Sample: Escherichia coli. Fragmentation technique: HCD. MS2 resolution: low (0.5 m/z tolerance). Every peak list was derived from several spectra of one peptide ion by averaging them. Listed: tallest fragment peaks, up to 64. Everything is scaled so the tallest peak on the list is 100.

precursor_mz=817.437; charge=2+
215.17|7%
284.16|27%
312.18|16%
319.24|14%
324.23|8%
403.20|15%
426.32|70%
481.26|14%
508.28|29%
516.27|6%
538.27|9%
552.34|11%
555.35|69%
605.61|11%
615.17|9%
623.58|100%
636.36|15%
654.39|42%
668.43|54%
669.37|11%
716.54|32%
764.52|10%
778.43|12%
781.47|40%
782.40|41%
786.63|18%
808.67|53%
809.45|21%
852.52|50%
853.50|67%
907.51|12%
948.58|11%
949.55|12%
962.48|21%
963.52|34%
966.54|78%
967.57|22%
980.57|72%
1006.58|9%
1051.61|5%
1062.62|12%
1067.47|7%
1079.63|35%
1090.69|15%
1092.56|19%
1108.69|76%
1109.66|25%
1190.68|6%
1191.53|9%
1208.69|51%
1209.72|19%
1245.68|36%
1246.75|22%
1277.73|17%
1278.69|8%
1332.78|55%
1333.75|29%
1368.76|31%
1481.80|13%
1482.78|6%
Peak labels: 426.32 (y3); 555.35 (y4); 668.43 (y5); 781.47 (y6); 852.52 (y7); 980.57 (y8); 1108.69 (y9); 1245.68 (y10); 623.58 (y10^2); 1332.78 (y11); 716.54 (y12^2); 654.39 (b6); 782.40 (b7); 853.50 (b8); 966.54 (b9); 1079.63 (b10); 1208.69 (b11); 1368.76 (b12); 538.27 (y4-NH3); 1090.69 (y9-H2O); 284.16 (b3-H2O); 508.28 (b5-H2O); 636.36 (b6-H2O); 948.58 (b9-H2O); 949.55 (b9-NH3); 1062.62 (b10-NH3); 1190.68 (b11-H2O); 1051.61 (a10); 764.52 (y6-NH3 or b7-H2O); 808.67 (parent-H2O^2); 669.37 (y5 M+1); 967.57 (b9 M+1); 1109.66 (y9 M+1); 1209.72 (b11 M+1); 1246.75 (y10 M+1); 1333.75 (y11 M+1)
What it could be:
1. TTVSHQQALLEC[Carbamidomethyl]L[Label:13C(6)]K | 0.99
Mods: carbamidomethylation on C12 and a heavy SILAC label on L13
Elemental formula: C63[13C]6H118N20O23S
Cleavages seen: 11 of 13
Source protein: Divalent-cation tolerance protein CutA (cutA, P69488)
Residues: 68-81
Taxon: Escherichia coli
Stretches of unproven order: L13-K14